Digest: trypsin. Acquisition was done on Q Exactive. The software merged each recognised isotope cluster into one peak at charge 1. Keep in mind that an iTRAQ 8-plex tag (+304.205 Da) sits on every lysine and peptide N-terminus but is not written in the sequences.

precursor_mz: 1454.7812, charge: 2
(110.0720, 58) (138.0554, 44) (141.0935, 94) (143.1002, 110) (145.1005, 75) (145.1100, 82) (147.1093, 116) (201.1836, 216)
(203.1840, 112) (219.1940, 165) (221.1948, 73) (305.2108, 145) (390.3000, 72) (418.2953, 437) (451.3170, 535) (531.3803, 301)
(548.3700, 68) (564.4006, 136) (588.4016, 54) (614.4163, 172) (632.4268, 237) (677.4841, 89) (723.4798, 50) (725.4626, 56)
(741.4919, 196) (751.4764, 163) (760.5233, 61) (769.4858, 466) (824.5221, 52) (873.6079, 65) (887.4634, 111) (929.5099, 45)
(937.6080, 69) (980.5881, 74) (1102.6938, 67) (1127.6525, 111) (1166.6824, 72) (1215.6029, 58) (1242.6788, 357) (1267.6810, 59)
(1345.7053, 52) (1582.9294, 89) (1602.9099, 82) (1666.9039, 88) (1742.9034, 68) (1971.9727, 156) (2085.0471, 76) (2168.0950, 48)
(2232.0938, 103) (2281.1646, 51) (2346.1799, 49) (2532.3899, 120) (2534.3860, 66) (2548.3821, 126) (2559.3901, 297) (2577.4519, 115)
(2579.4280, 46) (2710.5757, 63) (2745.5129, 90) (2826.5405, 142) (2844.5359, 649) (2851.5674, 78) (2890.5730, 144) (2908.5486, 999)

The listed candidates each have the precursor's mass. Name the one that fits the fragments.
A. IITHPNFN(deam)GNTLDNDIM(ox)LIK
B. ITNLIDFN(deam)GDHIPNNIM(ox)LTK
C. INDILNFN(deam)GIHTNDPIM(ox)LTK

A fits best. In terms of matched b and y ions, the counts are 18 for A, 2 for B and 3 for C.

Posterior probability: 99%
Peak labels: 110.0720 imm H, 305.2108 whole tag, 390.3000 a(1), 418.2953 b(1), 451.3170 y(1), 531.3803 b(2), 564.4006 y(2), 614.4163 b(3)-H2O, 632.4268 b(3), 677.4841 y(3), 741.4919 a(4), 751.4764 b(4)-H2O, 760.5233 y(4)-CH4SO, 769.4858 b(4), 824.5221 y(4), 873.6079 y(5)-CH4SO, 937.6080 y(5), 980.5881 b(6), 1127.6525 b(7), 1166.6824 y(7), 1242.6788 b(8), 1602.9099 y(12)-CH4SO, 1666.9039 y(12), 1742.9034 b(13), 1971.9727 b(15), 2085.0471 b(16), 2168.0950 b(17)-CH4SO, 2232.0938 b(17), 2281.1646 b(18)-CH4SO